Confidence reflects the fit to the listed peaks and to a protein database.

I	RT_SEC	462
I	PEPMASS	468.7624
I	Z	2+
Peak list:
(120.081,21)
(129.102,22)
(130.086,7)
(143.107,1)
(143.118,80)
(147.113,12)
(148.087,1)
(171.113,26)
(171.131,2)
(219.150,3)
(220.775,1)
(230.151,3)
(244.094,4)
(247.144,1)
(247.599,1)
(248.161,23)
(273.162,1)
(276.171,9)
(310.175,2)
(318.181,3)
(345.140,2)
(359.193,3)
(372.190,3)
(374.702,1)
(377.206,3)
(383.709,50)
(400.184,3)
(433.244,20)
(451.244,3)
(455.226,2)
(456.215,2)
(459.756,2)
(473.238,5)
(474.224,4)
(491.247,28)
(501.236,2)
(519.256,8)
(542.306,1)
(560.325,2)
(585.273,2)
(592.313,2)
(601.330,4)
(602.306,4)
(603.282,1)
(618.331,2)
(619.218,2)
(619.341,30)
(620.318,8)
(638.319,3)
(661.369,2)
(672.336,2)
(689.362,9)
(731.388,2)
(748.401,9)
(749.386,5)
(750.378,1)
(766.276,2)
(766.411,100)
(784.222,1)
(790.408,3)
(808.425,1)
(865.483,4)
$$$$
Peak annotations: immonium F = 120.081 | y1-H2O = 129.102 | y1-NH3 = 130.086 | a2 = 143.118 | y1 = 147.113 | b2 = 171.113 | internal VF-CO = 219.150 | y2-H2O = 230.151 | internal NE = 244.094 | internal VF = 247.144 | y2 = 248.161 | internal FK = 276.171 | y5++ = 310.175 | b3 = 318.181 | internal NET = 345.140 | y3-H2O = 359.193 | internal KNE = 372.190 | y6-H2O++ = 374.702 | y3 = 377.206 | y6++ = 383.709 | y7++ = 433.244 | prec-H2O++ = 459.756 | y4-H2O = 473.238 | y4-NH3 = 474.224 | y4 = 491.247 | internal FKNE = 519.256 | b5-H2O = 542.306 | b5 = 560.325 | y5-H2O = 601.330 | y5 = 619.341 | a6 = 661.369 | b6-NH3 = 672.336 | b6 = 689.362 | y6-H2O = 748.401 | y6-NH3 = 749.386 | y6 = 766.411 | b7 = 790.408 | y7 = 865.483
Plausible peptides:
1. AVFKNETK: 0.99
Mass error: +2.8 ppm; Intensity explained: 91%; Bonds covered: 7 of 7; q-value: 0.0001; Order taken from the database: none

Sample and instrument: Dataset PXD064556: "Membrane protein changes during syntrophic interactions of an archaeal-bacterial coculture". Organisms in this study: Nitratidesulfovibrio vulgaris str. Hildenborough and Methanococcus maripaludis S2. Sample conditions: treatment: monoculture; material: whole cells; medium: CCMA medium, anaerobic, 37 °C; time: stationary phase. Proteins were digested with trypsin. MS instrument: Orbitrap Exploris 480 | fragmentation: HCD.